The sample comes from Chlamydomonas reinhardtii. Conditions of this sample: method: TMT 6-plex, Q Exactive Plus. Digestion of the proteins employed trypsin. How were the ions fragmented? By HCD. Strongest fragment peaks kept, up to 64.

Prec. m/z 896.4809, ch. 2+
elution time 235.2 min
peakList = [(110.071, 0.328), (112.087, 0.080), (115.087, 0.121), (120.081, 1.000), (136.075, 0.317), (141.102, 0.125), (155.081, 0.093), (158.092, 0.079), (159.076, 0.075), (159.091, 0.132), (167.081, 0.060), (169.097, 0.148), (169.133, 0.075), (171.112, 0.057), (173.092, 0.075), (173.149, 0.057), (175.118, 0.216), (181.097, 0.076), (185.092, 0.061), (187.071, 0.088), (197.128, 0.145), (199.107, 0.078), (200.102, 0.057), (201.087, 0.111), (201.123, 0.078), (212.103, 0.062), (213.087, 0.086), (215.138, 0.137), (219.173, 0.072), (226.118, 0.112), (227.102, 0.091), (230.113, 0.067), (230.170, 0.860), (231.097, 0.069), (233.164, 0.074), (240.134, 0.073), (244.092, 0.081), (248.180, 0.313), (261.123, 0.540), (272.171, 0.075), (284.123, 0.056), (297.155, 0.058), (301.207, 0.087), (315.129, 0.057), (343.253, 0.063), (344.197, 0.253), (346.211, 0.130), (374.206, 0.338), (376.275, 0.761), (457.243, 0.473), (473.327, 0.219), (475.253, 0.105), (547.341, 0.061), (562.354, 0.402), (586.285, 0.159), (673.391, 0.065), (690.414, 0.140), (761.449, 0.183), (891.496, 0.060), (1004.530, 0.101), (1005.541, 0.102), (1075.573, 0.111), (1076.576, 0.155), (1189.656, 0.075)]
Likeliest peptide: (+42.01)-AFITEIANEAQWK(+229.16) (99%)
Modifications: acetylation on the N-terminus and a TMT 6/10/11-plex tag on K13
Molecular formula: C80[13C]4H127N18[15N]O24
Mass error: +3.7 ppm
Bond coverage: 9 of 12
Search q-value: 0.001
Species: Chlamydomonas reinhardtii
Neutral mass: 1790.947 Da
Residues the ladder does not order: A1-F2, E5-I6, N8-E9
Fragment matches: 376.275 y1; 562.354 y2; 690.414 y3; 761.449 y4; 1004.530 y6; 1075.573 y7; 261.123 b2; 374.206 b3; 475.253 b4; 673.391 y3-NH3; 457.243 b4-H2O; 586.285 b5-H2O; 346.211 a3; 173.092 int. EA-CO; 197.128 int. IT-H2O; 200.102 int. AQ; 201.087 int. EA; 213.087 int. TE-H2O; 215.138 int. IT; 231.097 int. TE; 244.092 int. NE; 315.129 int. ANE; 120.081 imm. F; 159.091 imm. W; 230.170 tag ion; 1005.541 y6 13C